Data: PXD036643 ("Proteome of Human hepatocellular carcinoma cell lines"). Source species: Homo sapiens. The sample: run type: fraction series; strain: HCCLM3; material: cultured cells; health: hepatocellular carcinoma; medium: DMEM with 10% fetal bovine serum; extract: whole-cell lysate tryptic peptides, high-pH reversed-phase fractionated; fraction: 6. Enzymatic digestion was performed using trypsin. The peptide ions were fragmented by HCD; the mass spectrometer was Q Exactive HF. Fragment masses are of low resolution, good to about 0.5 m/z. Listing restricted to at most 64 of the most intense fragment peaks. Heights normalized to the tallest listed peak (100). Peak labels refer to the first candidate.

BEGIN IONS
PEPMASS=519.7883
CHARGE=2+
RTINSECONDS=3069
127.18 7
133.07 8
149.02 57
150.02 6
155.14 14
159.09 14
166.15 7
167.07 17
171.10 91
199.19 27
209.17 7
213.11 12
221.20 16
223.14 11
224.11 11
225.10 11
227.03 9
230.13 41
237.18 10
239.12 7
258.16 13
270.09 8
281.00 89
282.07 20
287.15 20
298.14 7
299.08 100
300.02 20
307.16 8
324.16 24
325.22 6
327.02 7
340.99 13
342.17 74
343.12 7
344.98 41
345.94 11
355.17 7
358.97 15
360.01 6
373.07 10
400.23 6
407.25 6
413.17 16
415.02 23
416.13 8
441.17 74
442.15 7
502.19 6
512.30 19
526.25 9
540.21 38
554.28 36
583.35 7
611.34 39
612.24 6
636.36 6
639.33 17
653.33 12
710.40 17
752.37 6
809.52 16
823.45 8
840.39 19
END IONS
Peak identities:
y1 +N 133.07
y2 +P 230.13
y3 +G 287.15
y4 +L 400.23
y6 +HV 636.36
y8 +GF 840.39
b2 +VV 199.19
b5 +GFH 540.21
b6 +V 639.33
b7 +L 752.37
b8 +G 809.52
y2-NH3 213.11
y3-NH3 270.09
y8-NH3 823.45
b3-NH3 239.12
a2 171.10
a5 512.30
Potential peptides:
1. VVGFHVLGPN (0.99)
Mods: none; Formula: C49H75N13O12; Theoretical neutral mass: 1037.5658 Da; Mass error: -3.6 ppm; Cleavages seen: 7 of 9; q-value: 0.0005; Source protein: Thioredoxin reductase 1, cytoplasmic (TXNRD1, Q16881); Protein positions: 585-594; Neutral mass: 1037.562 Da; Order not shown by the fragments: G3-F4